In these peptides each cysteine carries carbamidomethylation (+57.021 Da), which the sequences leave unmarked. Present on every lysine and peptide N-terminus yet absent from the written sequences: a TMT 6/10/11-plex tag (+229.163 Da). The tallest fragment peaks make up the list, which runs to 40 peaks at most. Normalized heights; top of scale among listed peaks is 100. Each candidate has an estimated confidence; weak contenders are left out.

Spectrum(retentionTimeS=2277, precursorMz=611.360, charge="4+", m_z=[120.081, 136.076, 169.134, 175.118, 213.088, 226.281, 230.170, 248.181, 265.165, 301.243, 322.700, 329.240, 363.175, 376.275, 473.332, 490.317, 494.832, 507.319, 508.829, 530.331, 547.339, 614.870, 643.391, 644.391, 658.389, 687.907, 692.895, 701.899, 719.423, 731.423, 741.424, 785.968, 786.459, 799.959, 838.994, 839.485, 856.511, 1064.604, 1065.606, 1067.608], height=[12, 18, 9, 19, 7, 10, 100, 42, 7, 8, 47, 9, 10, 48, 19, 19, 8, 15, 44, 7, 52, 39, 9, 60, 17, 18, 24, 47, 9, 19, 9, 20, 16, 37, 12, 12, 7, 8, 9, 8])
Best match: VGVSSKPDSSPVLSPGNK
Estimated confidence: very high, 99%
Formula: C99[13C]12H187N24[15N]3O33; Share of listed intensity explained: 67%; Cleavages seen: 11 of 17; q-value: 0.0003; Protein match: Misshapen-like kinase 1 (MINK1, Q8N4C8); Position in protein: 769-786; Measured neutral mass: 2441.411 Da
Fragment matches: 230.170: tag ion, 644.391: y4, 547.339: y3, 376.275: y1, 322.700: y4 2+, 701.899: b10 2+, 508.829: b6 2+, 614.870: b8 2+, 799.959: b12 2+, 692.895: b10-H2O 2+, 731.423: y5, 490.317: y2, 658.389: b9 2+, 741.424: b11-H2O 2+, 329.240: b1, 301.243: a1, 213.088: PD internal, 856.511: b13 2+

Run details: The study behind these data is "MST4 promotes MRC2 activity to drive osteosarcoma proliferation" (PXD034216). Sample: Homo sapiens. Sample conditions: strain: SaOS-2; material: osteosarcoma cells; tmt mix: MST4 overexpression and empty vector control, three replicates each. The protein sample was treated with trypsin for digestion. Instrument: Orbitrap Fusion; fragmentation: HCD.